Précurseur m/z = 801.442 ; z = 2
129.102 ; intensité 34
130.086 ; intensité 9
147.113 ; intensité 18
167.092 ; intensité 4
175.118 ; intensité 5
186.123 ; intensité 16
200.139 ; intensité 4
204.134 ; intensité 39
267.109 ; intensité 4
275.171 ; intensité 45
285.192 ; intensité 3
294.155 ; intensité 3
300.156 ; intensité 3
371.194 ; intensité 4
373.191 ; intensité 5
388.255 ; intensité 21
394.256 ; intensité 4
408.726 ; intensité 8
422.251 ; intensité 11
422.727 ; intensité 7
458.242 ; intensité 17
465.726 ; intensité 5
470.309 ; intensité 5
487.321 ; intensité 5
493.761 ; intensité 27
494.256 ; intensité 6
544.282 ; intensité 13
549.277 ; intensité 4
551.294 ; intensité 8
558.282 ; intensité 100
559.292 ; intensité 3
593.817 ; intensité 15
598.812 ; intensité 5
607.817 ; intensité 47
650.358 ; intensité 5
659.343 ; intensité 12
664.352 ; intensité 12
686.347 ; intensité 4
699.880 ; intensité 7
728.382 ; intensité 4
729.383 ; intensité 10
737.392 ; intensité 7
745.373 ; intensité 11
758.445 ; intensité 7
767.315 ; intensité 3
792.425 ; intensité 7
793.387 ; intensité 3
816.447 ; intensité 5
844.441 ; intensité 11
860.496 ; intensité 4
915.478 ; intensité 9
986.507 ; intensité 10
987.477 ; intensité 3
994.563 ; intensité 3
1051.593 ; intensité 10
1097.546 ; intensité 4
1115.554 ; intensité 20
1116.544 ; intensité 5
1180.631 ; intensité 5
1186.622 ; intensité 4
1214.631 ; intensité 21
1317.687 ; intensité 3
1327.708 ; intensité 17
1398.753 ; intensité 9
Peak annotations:
mz,ion
147.113,y1
204.134,y2
275.171,y3
388.255,y4
487.321,y5
758.445,y8
994.563,y10
1051.593,y11
1180.631,y12
1317.687,y13
659.343,y13(2+)
737.392,y15(2+)
186.123,b2
285.192,b3
422.251,b4
551.294,b5
745.373,b7
844.441,b8
422.727,b8(2+)
915.478,b9
458.242,b9(2+)
986.507,b10
493.761,b10(2+)
1115.554,b11
558.282,b11(2+)
1214.631,b12
607.817,b12(2+)
1327.708,b13
664.352,b13(2+)
1398.753,b14
699.880,b14(2+)
728.382,b15(2+)
129.102,y1-18
130.086,y1-17
1097.546,b11-18
549.277,b11-18(2+)
598.812,b12-18(2+)
394.256,a4
816.447,a8
267.109,int HE
294.155,int GVH
300.156,int AEV
371.194,int VAAE
Plausible peptides:
1) KGVHEGHVAAEVIAGK, almost certain
Chemical formula: C70H116N22O21
Theoretical neutral mass: 1600.8685 Da
Intensity explained: 84%
Bond coverage: 15 of 15
Species: Escherichia coli
Neutral mass: 1600.869 Da
Termini: one end was not made by the enzyme
Stretches of unproven order: none

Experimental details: The sample material stems from Escherichia coli. Proteins were cut into peptides with trypsin. Instrument used: Q Exactive. Fragmentation used: HCD.